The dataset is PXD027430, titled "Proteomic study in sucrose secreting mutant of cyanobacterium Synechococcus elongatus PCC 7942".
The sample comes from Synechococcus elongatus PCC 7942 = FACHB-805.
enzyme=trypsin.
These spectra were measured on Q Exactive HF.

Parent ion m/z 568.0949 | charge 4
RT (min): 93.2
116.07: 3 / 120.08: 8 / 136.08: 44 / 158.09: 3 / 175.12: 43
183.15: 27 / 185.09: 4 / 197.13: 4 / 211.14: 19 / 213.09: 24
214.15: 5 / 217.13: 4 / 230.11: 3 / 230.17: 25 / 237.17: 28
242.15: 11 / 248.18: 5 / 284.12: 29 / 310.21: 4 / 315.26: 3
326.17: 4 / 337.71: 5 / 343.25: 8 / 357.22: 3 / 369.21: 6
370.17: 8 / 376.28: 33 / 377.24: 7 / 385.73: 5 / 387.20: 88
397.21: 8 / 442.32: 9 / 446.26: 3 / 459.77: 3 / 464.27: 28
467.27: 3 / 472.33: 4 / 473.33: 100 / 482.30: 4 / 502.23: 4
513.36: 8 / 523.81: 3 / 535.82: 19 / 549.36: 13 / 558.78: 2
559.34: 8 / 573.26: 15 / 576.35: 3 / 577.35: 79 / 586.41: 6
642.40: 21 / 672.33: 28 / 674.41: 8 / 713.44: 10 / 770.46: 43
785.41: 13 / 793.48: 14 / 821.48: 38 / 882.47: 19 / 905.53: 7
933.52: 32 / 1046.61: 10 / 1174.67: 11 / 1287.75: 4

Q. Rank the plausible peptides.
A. [TMT6plex]-LVAEAGYIQLPDALLPK[TMT6plex]
Confidence in the match: near certain, 99%

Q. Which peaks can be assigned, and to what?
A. {"376.28": "y1", "473.33": "y2", "237.17": "y2 2+", "586.41": "y3", "343.25": "b1", "442.32": "b2", "513.36": "b3", "642.40": "b4", "713.44": "b5", "770.46": "b6", "933.52": "b7", "1046.61": "b8", "1174.67": "b9", "1287.75": "b10", "315.26": "a1", "905.53": "a7", "284.12": "int. PDA", "326.17": "int. LPD", "397.21": "int. LPDA", "136.08": "immonium Y", "230.17": "intact tag"}
Probably co-isolated: [TMT6plex]-FSLPFPLVADPDR/3 at m/z 568.32, with y1 175.12, y3 387.20, b2 464.27, y4 502.23, y5 573.26, b3 577.35, y6 672.33, b4 674.41, y7 785.41, b5 821.48, y8 882.47